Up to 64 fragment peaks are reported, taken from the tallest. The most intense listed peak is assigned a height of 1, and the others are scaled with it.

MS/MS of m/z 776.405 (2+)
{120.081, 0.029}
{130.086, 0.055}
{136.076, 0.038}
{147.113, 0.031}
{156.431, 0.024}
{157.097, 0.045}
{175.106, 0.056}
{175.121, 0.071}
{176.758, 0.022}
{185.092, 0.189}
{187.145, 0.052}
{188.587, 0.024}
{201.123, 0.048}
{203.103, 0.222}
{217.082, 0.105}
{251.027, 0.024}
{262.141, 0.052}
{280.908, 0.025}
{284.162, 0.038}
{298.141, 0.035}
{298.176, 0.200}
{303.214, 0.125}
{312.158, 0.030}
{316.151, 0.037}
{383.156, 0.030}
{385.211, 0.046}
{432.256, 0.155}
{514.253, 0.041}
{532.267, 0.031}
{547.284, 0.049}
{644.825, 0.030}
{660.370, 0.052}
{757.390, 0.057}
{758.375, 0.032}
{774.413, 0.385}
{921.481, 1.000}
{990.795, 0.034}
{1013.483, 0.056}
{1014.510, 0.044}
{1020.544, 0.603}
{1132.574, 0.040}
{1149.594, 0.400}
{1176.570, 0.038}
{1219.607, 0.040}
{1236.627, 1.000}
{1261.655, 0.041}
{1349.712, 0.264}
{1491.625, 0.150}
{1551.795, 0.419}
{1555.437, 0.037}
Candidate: TTLSEVFNLDEKR
Confidence: 99%
Modified residues: none | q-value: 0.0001 | Protein match: Sentrin-specific protease 1-like (LOC113493062, A0A7E5VED1) | Protein positions: 291-303 | Taxon: Trichoplusia ni | Precursor neutral mass: 1550.795 Da | Order not shown by the fragments: none
What each peak is:
{120.081, 0.029} "Imm-F"
{130.086, 0.055} "?"
{136.076, 0.038} "?"
{147.113, 0.031} "?"
{156.431, 0.024} "?"
{157.097, 0.045} "?"
{175.106, 0.056} "a2"
{175.121, 0.071} "y1"
{176.758, 0.022} "?"
{185.092, 0.189} "b2-18"
{187.145, 0.052} "?"
{188.587, 0.024} "?"
{201.123, 0.048} "internal LS"
{203.103, 0.222} "b2"
{217.082, 0.105} "internal SE"
{251.027, 0.024} "?"
{262.141, 0.052} "?"
{280.908, 0.025} "?"
{284.162, 0.038} "?"
{298.141, 0.035} "internal SEV-18"
{298.176, 0.200} "b3-18"
{303.214, 0.125} "y2"
{312.158, 0.030} "?"
{316.151, 0.037} "internal SEV"
{383.156, 0.030} "?"
{385.211, 0.046} "b4-18"
{432.256, 0.155} "y3"
{514.253, 0.041} "b5-18"
{532.267, 0.031} "b5"
{547.284, 0.049} "y4"
{644.825, 0.030} "?"
{660.370, 0.052} "y5"
{757.390, 0.057} "y6-17"
{758.375, 0.032} "?"
{774.413, 0.385} "y6"
{921.481, 1.000} "y7"
{990.795, 0.034} "?"
{1013.483, 0.056} "?"
{1014.510, 0.044} "?"
{1020.544, 0.603} "y8"
{1132.574, 0.040} "y9-17"
{1149.594, 0.400} "y9"
{1176.570, 0.038} "?"
{1219.607, 0.040} "y10-17"
{1236.627, 1.000} "y10"
{1261.655, 0.041} "?"
{1349.712, 0.264} "y11"
{1491.625, 0.150} "?"
{1551.795, 0.419} "?"
{1555.437, 0.037} "?"

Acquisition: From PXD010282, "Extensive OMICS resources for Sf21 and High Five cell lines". Species listed for the study: Spodoptera frugiperda and Trichoplusia ni. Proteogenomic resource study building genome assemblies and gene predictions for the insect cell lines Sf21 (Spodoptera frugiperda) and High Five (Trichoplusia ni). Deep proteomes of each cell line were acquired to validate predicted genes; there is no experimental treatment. Sample conditions: strain: High Five; material: cells; extract: tryptic peptides, high pH reversed-phase prefractionated; method: MaxQuant Andromeda peak list, HCD FTMS. Protease: trypsin. Peaks come from MaxQuant's processed lists, in which most multiply charged fragments are given as 1+.